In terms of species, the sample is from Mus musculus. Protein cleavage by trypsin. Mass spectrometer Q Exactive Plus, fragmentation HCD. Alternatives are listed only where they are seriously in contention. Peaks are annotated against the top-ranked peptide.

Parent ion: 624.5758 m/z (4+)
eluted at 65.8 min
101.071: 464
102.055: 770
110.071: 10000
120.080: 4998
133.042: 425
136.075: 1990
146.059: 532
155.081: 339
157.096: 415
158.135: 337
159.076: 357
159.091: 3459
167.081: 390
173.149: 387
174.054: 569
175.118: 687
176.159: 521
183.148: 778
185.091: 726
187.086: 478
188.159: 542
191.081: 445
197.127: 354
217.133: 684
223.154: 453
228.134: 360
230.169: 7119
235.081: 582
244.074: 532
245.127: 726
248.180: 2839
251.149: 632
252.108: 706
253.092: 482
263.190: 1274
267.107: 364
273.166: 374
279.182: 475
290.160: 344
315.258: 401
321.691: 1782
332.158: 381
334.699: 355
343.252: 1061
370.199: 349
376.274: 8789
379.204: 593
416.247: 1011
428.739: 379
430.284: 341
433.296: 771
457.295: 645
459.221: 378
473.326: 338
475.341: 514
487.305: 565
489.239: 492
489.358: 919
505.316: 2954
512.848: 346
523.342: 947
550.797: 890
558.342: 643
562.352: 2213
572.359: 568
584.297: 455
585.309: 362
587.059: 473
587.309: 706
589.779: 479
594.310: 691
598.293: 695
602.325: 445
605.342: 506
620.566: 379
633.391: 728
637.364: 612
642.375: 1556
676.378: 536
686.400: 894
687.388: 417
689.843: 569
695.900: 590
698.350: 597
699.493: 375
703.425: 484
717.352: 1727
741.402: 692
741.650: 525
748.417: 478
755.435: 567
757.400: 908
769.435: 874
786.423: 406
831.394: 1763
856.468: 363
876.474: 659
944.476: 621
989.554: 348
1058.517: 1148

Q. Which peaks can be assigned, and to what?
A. 102.055 is immonium E | 110.071 is immonium H | 120.080 is immonium F | 157.096 is int(SP-CO) | 159.091 is immonium W | 167.081 is int(SP-H2O) | 185.091 is int(SP) | 217.133 is int(PF-CO) | 223.154 is int(HL-CO) | 228.134 is int(NL) | 230.169 is whole tag | 245.127 is int(PF) | 251.149 is int(HL) | 252.108 is int(NH) | 253.092 is int(DH) | 267.107 is int(HE) | 321.691 is y3++ | 332.158 is int(SPF) | 370.199 is y4-H2O++ | 376.274 is y1+ | 379.204 is y4++ | 416.247 is b1+ | 428.739 is y5++ | 459.221 is int(PFVD) | 487.305 is y2-H2O+ | 505.316 is y2+ | 550.797 is y7++ | 585.309 is y8-H2O++ | 589.779 is b7-NH3++ | 594.310 is y8++ | 598.293 is b7++ | 602.325 is b2+ | 642.375 is y3+ | 689.843 is b9-NH3++ | 698.350 is b9++ | 717.352 is b3+ | 757.400 is y4+ | 831.394 is b4+ | 856.468 is y5+ | 944.476 is b5+ | 1058.517 is b6+

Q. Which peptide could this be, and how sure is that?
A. [TMT6plex]-WWDNLNHLSPFVDHEK[TMT6plex] (confidence 0.99)

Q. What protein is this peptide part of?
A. Isopentenyl-diphosphate Delta-isomerase 1 (Idi1, P58044), residues 208 to 223.

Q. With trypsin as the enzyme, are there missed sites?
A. Zero.

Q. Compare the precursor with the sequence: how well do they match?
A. The m/z calculates to 624.5773, so the error is -2.3 ppm.